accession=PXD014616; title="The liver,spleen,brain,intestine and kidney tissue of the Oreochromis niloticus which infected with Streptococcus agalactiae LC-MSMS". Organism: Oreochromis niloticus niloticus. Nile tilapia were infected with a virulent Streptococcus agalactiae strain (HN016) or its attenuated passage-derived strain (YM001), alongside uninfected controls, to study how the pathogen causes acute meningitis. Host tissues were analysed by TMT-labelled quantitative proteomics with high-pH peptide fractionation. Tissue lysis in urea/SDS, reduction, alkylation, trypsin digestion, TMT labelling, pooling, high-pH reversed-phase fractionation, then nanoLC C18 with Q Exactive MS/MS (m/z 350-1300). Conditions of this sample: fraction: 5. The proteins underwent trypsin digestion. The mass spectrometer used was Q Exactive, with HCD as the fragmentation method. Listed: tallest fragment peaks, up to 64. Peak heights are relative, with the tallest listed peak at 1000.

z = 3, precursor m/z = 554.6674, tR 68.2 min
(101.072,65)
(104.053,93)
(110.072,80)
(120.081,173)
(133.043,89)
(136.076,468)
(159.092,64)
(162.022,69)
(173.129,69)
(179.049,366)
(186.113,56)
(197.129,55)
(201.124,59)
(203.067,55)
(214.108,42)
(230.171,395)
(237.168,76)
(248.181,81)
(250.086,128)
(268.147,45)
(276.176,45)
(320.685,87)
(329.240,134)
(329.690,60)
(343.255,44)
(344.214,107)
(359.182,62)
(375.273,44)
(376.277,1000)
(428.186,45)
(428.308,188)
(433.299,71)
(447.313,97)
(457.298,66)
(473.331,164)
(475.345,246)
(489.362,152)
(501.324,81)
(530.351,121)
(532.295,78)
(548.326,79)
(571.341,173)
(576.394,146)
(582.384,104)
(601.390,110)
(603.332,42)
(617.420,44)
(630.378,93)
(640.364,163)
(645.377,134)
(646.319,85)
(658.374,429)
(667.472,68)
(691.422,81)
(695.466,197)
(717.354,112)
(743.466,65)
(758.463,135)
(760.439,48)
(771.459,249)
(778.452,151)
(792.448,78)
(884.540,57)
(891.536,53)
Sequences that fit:
1. (+229.16)-NLNSILSDTVK(+229.16) 0.99
PTMs: a TMT 6/10/11-plex tag on the N-terminus and a TMT 6/10/11-plex tag on K11
Theoretical neutral mass: 1660.9765 Da
Precursor mass error: +2.3 ppm
Bonds covered: 10 of 10
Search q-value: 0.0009
Protein: Dedicator of cytokinesis 8 (DOCK8, I3KD30)
Residues: 1545-1555
Species: Oreochromis niloticus
Precursor neutral mass: 1660.980 Da
Order not fixed by the main ion series: none
Assigned peaks:
* 376.277 = y1
* 475.345 = y2
* 576.394 = y3
* 691.422 = y4
* 778.452 = y5
* 891.536 = y6
* 344.214 = b1
* 457.298 = b2
* 571.341 = b3
* 658.374 = b4
* 771.459 = b5
* 884.540 = b6
* 760.439 = y5-H2O
* 640.364 = b4-H2O
* 630.378 = a4
* 743.466 = a5
* 230.171 = cleaved tag